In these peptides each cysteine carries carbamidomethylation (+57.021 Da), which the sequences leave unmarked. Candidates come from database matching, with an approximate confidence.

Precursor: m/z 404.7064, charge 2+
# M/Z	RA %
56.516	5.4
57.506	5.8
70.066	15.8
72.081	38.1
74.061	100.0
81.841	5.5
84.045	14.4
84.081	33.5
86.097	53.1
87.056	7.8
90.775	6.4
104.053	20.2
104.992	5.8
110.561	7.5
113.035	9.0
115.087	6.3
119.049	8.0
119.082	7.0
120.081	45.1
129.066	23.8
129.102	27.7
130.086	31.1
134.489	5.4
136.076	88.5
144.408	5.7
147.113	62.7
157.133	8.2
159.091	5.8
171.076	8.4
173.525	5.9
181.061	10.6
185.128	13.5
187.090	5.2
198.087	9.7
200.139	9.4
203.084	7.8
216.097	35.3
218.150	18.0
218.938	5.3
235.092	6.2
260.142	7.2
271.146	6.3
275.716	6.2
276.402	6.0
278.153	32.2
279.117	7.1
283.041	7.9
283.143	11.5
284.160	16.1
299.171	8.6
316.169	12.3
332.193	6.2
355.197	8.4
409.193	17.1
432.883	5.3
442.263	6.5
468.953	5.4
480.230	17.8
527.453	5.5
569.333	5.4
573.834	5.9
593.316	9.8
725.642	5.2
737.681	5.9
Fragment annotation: y1 at 147.113, y2 at 278.153, y3 at 409.193, y4 at 480.230, y5 at 593.316, b2 at 216.097, y1-H2O at 129.102, y1-NH3 at 130.086, y2-H2O at 260.142, b2-H2O at 198.087, a1 at 74.061, NLA internal at 299.171, LAM internal at 316.169, immonium K-NH3 at 84.081, immonium L/I at 86.097, immonium N at 87.056, immonium M at 104.053
Best hit: TNLAMMK (85%)
PTMs: none | Formula: C33H61N9O10S2 | Monoisotopic mass: 807.3983 Da | Backbone bonds with an ion: 5 of 6 | Residues whose order the peaks leave open: T1-N2

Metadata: The sample was obtained from Sparus aurata. The sample: material: liver; trial: net handling; time: 45 days. The digesting enzyme was trypsin. Instrument of acquisition: Q Exactive.